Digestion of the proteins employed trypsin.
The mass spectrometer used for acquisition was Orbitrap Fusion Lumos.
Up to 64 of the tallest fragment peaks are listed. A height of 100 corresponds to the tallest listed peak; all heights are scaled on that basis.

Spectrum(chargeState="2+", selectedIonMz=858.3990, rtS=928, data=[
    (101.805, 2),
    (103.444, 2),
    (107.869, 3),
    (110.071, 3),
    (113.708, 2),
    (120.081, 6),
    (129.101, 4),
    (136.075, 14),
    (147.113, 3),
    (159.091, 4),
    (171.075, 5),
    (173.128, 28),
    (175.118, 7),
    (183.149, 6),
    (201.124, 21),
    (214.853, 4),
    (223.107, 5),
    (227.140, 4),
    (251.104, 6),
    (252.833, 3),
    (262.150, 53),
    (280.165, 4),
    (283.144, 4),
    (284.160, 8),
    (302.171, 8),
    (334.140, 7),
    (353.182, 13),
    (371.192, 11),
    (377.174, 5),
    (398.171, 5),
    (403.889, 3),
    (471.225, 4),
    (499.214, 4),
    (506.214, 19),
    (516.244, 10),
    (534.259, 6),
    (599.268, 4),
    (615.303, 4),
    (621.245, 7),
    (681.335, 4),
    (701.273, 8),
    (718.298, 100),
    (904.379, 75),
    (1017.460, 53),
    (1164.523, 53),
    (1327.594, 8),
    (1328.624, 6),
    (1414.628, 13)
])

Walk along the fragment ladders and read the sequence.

Precursor record: m/z 858.3990 | charge 2+ | neutral mass 1714.783 Da.

The y ions, taken from the C-terminus, build up from water plus a proton (19.018):
y1 175.118: +156.100 = R
y2 262.150: +87.032 = S
y3 377.174: +115.024 = D
y4 506.214: +129.040 = E
y5 621.245: +115.031 = D
y6 718.298: +97.053 = P
y7 904.379: +186.081 = W
y8 1017.460: +113.081 = L/I
y9 1164.523: +147.063 = F
y10 1327.594: +163.071 = Y
y11 1414.628: +87.034 = S
From the last y ion to the intact peptide (MH+): 301.16 = a gap, left open

The b-ion series, read from the N-terminus, with a start of 1.007 (one proton):
b2 201.124: +200.117 = possibly L/I + S, or T + V (order not shown)
b3 302.171: +101.047 = T

From these steps alone: [200.117]TSYFLWPDEDSR. Each L may be isoleucine.

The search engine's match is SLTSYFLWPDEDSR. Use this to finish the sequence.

SL weighs 200.116, for the gap of 200.117.
Calculated mass 1714.784 Da; observed 1714.783 Da.

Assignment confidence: near certain
Explained peaks:
175.118	y1 +R
262.150	y2 +S
377.174	y3 +D
506.214	y4 +E
621.245	y5 +D
718.298	y6 +P
904.379	y7 +W
1017.460	y8 +L
1164.523	y9 +F
1327.594	y10 +Y
1414.628	y11 +S
201.124	b2 +SL
302.171	b3 +T
701.273	y6-NH3
284.160	b3-H2O
371.192	b4-H2O
534.259	b5-H2O
681.335	b6-H2O
173.128	a2
398.171	SYF internal
499.214	TSYF internal
120.081	immonium F
136.075	immonium Y
159.091	immonium W